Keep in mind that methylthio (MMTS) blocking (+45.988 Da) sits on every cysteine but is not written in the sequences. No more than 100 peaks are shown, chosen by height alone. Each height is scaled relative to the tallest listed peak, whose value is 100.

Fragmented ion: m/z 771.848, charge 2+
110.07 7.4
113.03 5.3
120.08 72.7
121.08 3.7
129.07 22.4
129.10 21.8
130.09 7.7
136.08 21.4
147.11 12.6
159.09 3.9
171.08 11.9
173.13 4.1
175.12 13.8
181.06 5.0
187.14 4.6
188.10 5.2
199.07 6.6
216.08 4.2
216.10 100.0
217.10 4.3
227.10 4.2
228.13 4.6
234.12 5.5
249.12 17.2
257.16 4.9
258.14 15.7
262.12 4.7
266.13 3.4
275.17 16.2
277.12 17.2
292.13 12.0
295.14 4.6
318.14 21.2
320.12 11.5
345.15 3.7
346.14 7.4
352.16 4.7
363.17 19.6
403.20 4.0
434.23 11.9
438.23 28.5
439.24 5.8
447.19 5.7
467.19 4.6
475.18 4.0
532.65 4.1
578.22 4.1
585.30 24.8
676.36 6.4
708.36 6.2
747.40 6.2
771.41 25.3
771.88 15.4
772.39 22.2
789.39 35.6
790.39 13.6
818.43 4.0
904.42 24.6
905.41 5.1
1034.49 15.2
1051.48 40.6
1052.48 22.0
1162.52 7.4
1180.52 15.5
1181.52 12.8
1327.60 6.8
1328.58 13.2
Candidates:
1. TNFEFDGFFYQK (99%)
Species: Saccharomyces cerevisiae
Peak assignments: y1 +K = 147.11 | y2 +Q = 275.17 | y3 +Y = 438.23 | y4 +F = 585.30 | y6 +GF = 789.39 | y7 +D = 904.42 | y8 +F = 1051.48 | y9 +E = 1180.52 | y10 +F = 1327.60 | b2 +TN = 216.10 | b3 +F = 363.17 | y1-H2O = 129.10 | y1-NH3 = 130.09 | y2-H2O = 257.16 | y2-NH3 = 258.14 | y9-H2O = 1162.52 | b2-NH3 = 199.07 | b3-H2O = 345.15 | b3-NH3 = 346.14 | b4-NH3 = 475.18 | a2 = 188.10 | int(NF-CO) = 234.12 | int(FE-CO) = 249.12 | int(NF) = 262.12 | int(FE) = 277.12 | int(YQ) = 292.13 | int(FDG) = 320.12 | int(GFF) = 352.16 | int(FDGF) = 467.19 | imm(F) = 120.08 | imm(Y) = 136.08 | imm(F) M+1 = 121.08 | b2 M+1 = 217.10 | y6 M+1 = 790.39 | y8 M+1 = 1052.48 | y9 M+1 = 1181.52

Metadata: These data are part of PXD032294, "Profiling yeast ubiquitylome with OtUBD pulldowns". Sample organism: Saccharomyces cerevisiae. enzyme=trypsin. For these measurements the instrument was Q Exactive.